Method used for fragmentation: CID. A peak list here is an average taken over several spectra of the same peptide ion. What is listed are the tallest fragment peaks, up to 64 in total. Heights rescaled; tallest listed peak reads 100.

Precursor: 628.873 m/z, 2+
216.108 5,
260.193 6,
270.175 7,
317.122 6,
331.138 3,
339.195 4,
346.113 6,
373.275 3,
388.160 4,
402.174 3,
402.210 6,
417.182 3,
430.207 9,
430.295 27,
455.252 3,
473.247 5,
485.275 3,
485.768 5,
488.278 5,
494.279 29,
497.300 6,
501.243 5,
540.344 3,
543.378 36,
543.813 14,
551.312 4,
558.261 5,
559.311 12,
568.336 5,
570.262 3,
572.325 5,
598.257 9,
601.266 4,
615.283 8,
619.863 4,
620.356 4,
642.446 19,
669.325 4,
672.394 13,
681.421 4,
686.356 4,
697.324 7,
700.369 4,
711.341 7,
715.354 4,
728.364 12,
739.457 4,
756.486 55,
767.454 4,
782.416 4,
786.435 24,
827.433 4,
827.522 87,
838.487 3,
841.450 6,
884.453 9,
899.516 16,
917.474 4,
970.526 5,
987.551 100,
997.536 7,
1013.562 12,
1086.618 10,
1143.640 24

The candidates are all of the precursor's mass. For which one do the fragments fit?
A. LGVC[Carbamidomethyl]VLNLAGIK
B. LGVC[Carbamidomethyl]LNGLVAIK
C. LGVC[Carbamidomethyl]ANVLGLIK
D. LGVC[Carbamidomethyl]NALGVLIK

LGVC[Carbamidomethyl]ANVLGLIK, choice C. b and y ions with a match: 11 for A, 14 for B, 20 for C and 16 for D.

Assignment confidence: 99%
Marked peaks: 987.551: y9, 827.522: y8, 756.486: y7, 543.378: y5, 494.279: y9++, 430.295: y4, 1143.640: y11, 642.446: y6, 543.813: y10++, 1086.618: y10, 598.257: b6-NH3, 430.207: b4, 884.453: b9, 615.283: b6, 697.324: b7-NH3, 270.175: b3, 997.536: b10, 346.113: internal C[Carbamidomethyl]AN, 260.193: y2, 317.122: internal GVC[Carbamidomethyl], 402.210: a4, 501.243: b5, 970.526: y9-NH3, 485.768: y9-NH3++, 572.325: y11++, 473.247: a5, 827.433: b8, 619.863: precursor-H2O++, 620.356: precursor-NH3++, 388.160: internal GVC[Carbamidomethyl]A, 739.457: y7-NH3, 331.138: internal VC[Carbamidomethyl]A, 373.275: y3